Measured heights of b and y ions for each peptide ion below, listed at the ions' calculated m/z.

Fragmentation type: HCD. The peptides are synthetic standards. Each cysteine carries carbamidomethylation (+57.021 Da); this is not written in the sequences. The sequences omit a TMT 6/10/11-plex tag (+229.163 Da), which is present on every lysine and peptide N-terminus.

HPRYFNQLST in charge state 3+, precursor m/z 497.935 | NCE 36
586.812 = 100 <b7++>
522.782 = 74 <b6++>
120.066 = 20 <y1+>
367.229 = 15 <b1+>
207.098 = 10 <y2+>
465.761 = 10 <b5++>
643.354 = 10 <b8++>
1044.558 = 7 <b6+>
310.695 = 5 <b3++>
1172.616 = 5 <b7+>
184.118 = 3 <b1++>
392.227 = 3 <b4++>
686.870 = 3 <b9++>
1028.516 = 2 <y8+>
930.515 = 1 <b5+>

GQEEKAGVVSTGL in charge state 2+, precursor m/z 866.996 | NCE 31
678.898 = 100 <b9++>
629.364 = 77 <b8++>
722.414 = 61 <b10++>
772.938 = 33 <b11++>
801.449 = 32 <b12++>
579.830 = 22 <b7++>
551.319 = 12 <b6++>
673.335 = 9 <b4+>
544.293 = 8 <b3+>
1257.720 = 6 <b8+>
287.192 = 5 <b1+>
415.250 = 5 <b2+>
1101.630 = 5 <b6+>
1356.789 = 5 <b9+>
290.171 = 4 <y3+>
1060.656 = 4 <y9+>
1189.699 = 4 <y10+>
189.123 = 3 <y2+>
377.203 = 3 <y4+>
1158.652 = 3 <b7+>
476.271 = 2 <y5+>
1030.593 = 2 <b5+>
1318.742 = 2 <y11+>
1446.800 = 1 <y12+>

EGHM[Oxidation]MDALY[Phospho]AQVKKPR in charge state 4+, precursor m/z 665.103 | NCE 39
277.150 = 100 <b3++>
553.293 = 60 <b3+>
350.668 = 48 <b4++>
473.702 = 43 <b6++>
416.234 = 34 <b2+>
272.172 = 22 <y2+>
642.929 = 21 <y7++>
764.444 = 17 <y8++>
856.505 = 16 <y10++>
571.339 = 15 <y10+++>
509.220 = 13 <b7++>
359.213 = 12 <b1+>
820.986 = 11 <y9++>
914.018 = 10 <y11++>
493.847 = 8 <y4++>
175.119 = 6 <y1+>
543.382 = 6 <y5++>
547.660 = 6 <y9+++>
607.411 = 6 <y6++>
979.539 = 5 <y12++>
509.965 = 3 <y8+++>
609.681 = 3 <y11+++>
653.361 = 3 <y12+++>
315.218 = 2 <y3++>
329.567 = 2 <y4+++>
405.276 = 2 <y6+++>
428.955 = 2 <y7+++>
565.762 = 2 <b8++>
362.590 = 1 <y5+++>
700.329 = 1 <b4+>
986.688 = 1 <y4+>

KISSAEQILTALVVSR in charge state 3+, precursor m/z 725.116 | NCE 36
601.861 = 100 <b7++>
658.403 = 44 <b8++>
858.541 = 43 <y8+>
745.457 = 38 <y7+>
537.832 = 35 <b6++>
644.409 = 23 <y6+>
714.945 = 17 <b9++>
971.625 = 17 <y9+>
473.310 = 11 <b5++>
437.792 = 9 <b4++>
573.372 = 9 <y5+>
765.469 = 9 <b10++>
1074.656 = 9 <b6+>
1099.683 = 9 <y10+>
1202.714 = 9 <b7+>
175.119 = 8 <y1+>
394.276 = 7 <b3++>
460.288 = 6 <y4+>
294.218 = 5 <b1++>
800.987 = 5 <b11++>
1228.726 = 5 <y11+>
350.760 = 4 <b2++>
361.219 = 4 <y3+>
262.151 = 3 <y2+>
857.529 = 3 <b12++>
874.576 = 3 <b4+>
945.613 = 3 <b5+>
1000.114 = 3 <b15++>
1299.763 = 3 <y12+>
1386.795 = 3 <y13+>
1473.827 = 3 <y14+>
587.428 = 2 <b1+>
1315.799 = 2 <b8+>
1586.911 = 2 <y15+>